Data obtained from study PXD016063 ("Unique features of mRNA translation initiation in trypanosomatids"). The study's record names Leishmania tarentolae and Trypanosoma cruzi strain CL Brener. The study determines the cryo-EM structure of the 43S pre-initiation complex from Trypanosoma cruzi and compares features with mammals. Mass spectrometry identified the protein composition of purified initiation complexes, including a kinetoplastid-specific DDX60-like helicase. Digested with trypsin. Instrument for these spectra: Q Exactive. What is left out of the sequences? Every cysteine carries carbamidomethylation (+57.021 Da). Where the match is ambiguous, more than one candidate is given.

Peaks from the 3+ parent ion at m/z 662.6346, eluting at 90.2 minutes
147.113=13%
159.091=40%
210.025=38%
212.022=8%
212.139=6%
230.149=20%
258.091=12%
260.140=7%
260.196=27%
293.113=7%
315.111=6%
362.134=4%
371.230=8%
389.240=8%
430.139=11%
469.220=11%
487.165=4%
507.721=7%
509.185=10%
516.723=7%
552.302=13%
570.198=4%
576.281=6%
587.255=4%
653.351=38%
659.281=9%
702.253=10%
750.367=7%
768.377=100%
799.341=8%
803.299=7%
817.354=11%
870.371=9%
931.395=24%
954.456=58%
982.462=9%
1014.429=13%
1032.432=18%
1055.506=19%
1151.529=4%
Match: KTPCGN(+0.98)GTNTWDTYELK
Match probability: 95%
Not ruled out: n/a
Chemical formula: C85H128N22O31S
Calculated mass: 1984.8837 Da
Protein match: Small ribosomal subunit protein uS10 (Tc00.1047053508475.10, Q4D6H7)
Residues: 64-80
Peak identities: 147.113 y1; 159.091 immonium W; 212.139 b2-H2O; 230.149 b2; 258.091 internal-PC; 260.196 y2; 293.113 internal-YE; 315.111 internal-PCG; 371.230 y3-H2O; 389.240 y3; 430.139 internal-PCGN(+0.98); 469.220 b4-H2O; 507.721 b10-H2O^2; 509.185 internal-DTYE; 516.723 b10^2; 552.302 y4; 653.351 y5; 659.281 b6; 750.367 y6-H2O; 768.377 y6; 799.341 b14^2; 817.354 b8; 870.371 y15-NH3^2; 931.395 b9; 954.456 y7; 1014.429 b10-H2O; 1032.432 b10; 1055.506 y8; 1151.529 y9-H2O